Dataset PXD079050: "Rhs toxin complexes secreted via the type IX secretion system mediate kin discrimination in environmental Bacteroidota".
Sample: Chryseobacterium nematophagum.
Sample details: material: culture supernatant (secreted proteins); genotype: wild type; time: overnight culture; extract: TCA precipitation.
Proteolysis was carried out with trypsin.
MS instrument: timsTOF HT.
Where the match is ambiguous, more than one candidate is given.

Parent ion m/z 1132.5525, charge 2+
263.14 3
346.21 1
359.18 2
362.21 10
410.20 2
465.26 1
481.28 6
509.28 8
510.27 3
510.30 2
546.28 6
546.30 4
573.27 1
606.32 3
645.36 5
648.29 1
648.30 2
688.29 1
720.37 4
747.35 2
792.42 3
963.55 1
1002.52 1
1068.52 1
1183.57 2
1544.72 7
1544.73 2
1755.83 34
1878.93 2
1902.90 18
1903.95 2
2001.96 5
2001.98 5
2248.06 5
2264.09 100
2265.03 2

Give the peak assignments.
{"b2": 263.14, "internal-VVF": 346.21, "b3": 362.21, "internal-PNPT": 410.20, "a4": 481.28, "b4": 509.28, "y5": 546.28, "b5": 606.32, "y6": 645.36, "internal-PNPTYD": 688.29, "b6": 720.37, "y7": 792.42, "y9": 1068.52, "y10": 1183.57, "y13": 1544.73, "y15": 1755.83, "y16": 1902.90, "y17": 2001.96, "prec": 2264.09}

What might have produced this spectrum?
YVVFPNPTYDEFFVGNIDK (prob. 0.99)

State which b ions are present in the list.
b2, b3, b4, b5 and b6.

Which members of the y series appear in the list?
y5, y6, y7, y9, y10, y13, y15, y16 and y17.